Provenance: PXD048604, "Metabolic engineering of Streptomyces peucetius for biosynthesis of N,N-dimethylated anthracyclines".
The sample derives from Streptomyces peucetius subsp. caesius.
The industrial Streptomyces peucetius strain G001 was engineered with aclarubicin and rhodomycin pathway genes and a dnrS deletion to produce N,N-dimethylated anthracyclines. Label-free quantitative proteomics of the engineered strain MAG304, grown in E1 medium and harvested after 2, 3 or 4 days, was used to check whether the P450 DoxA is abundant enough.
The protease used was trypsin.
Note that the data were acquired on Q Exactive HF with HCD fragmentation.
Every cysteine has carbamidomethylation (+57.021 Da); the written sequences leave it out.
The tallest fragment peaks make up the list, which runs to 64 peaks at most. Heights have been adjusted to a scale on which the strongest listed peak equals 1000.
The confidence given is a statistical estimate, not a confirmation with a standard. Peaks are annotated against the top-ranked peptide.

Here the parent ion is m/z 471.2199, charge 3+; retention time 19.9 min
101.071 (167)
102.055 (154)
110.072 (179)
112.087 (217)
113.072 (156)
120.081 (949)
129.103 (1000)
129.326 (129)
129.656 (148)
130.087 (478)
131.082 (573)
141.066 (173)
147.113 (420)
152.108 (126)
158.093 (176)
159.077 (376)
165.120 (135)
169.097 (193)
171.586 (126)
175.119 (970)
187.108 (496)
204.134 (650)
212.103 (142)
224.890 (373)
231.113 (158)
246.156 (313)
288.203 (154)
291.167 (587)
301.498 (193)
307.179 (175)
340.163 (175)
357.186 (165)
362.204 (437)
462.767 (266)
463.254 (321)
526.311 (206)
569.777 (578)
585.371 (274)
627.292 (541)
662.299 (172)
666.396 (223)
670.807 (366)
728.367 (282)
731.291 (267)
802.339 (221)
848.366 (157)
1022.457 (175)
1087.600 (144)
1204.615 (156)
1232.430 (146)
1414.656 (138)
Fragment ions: 147.113 [y1 +K]; 204.134 [y2 +G]; 291.167 [y3 +S]; 362.204 [y4 +A]; 463.254 [y5 +T]; 569.777 [y11 2+]; 627.292 [y12 2+ +D]; 670.807 [y13 2+ +S]; 159.077 [b2 +AS]; 802.339 [b8]; 129.103 [y1-H2O]; 130.087 [y1-NH3]; 187.108 [y2-NH3]; 662.299 [y13-NH3 2+]; 141.066 [b2-H2O]; 131.082 [a2]; 102.055 [immonium E]; 112.087 [immonium R-NH3]; 120.081 [immonium F]
Proposed sequence: ASDGRDAEFTASGK
Match confidence: 0.99
Theoretical neutral mass: 1410.6375 Da | Error: +0.2 ppm | Explained intensity: 56% | Backbone bonds with an ion: 9 of 13 | From protein: DNA topoisomerase 1 (topA, A0ABY6I9D3) | Taxon: Streptomyces peucetius | Measured neutral mass: 1410.638 Da | Order not fixed by the main ion series: G4-E8